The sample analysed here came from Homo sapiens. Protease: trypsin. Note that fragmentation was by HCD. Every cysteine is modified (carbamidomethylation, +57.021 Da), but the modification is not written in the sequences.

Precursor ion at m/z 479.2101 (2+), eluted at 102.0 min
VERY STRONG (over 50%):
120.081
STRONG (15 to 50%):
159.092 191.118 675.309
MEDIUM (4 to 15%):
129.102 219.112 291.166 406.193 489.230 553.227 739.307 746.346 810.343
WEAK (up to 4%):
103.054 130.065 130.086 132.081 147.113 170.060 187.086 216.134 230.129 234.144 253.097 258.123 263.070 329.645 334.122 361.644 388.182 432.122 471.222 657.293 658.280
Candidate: FAWM[Oxidation]DGSK [high]
PTMs: oxidation on M4
Formula: C43H60N10O13S
Error: -0.6 ppm
Share of listed intensity explained: 92%
From protein: Macrophage mannose receptor 1 (MRC1, P22897)
Protein's organism: Homo sapiens
Measured neutral mass: 956.406 Da
Fragment matches: y1 147.113, y2 234.144, y3 291.166, y4 406.193, y5 553.227, y6 739.307, y7 810.343, b2 219.112, y1-H2O 129.102, y1-NH3 130.086, y2-H2O 216.134, y4-H2O 388.182, y5-CH4SO 489.230, y6-CH4SO 675.309, y6-NH3^2 361.644, y7-CH4SO 746.346, a2 191.118, internal AW-CO 230.129, internal AW 258.123, internal M[Oxidation]D 263.070, internal WM[Oxidation] 334.122, immonium F 120.081, immonium W 159.092